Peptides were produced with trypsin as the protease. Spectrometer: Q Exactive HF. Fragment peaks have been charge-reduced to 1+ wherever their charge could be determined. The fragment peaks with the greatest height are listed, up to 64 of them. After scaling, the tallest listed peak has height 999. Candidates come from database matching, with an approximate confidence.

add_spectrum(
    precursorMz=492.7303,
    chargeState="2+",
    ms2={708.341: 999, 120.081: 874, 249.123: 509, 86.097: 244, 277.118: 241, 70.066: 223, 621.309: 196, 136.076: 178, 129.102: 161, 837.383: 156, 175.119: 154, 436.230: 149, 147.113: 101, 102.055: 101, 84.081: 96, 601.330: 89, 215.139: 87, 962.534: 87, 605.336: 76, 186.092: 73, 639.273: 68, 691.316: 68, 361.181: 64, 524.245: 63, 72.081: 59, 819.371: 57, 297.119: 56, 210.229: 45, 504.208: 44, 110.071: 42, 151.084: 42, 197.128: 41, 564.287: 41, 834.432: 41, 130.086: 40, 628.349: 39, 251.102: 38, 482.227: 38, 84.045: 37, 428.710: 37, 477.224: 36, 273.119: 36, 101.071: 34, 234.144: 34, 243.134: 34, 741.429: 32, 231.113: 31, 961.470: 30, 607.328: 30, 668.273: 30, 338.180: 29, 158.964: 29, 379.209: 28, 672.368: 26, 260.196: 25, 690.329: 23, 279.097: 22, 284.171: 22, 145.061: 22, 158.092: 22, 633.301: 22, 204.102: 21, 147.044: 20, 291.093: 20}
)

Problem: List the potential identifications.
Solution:
1. FESGQGGFR, probability 99%

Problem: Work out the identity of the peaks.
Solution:
m/z 708.341: y7
m/z 120.081: immonium F
m/z 249.123: a2
m/z 277.118: b2
m/z 621.309: y6
m/z 837.383: y8
m/z 175.119: y1
m/z 436.230: y4
m/z 102.055: immonium E
m/z 691.316: y7-NH3
m/z 819.371: y8-H2O
m/z 564.287: y5
m/z 84.045: immonium E-H2O
m/z 273.119: int SGQ
m/z 101.071: immonium Q
m/z 379.209: y3
m/z 690.329: y7-H2O
m/z 145.061: int SG
m/z 158.092: y1-NH3

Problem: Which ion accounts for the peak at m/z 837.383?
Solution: What appears at m/z 837.383 is y8, namely the last 8 residues (ESGQGGFR), charge 1+.

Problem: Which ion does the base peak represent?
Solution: m/z 708.341 corresponds to y7, i.e. the last 7 residues (SGQGGFR), charge 1+.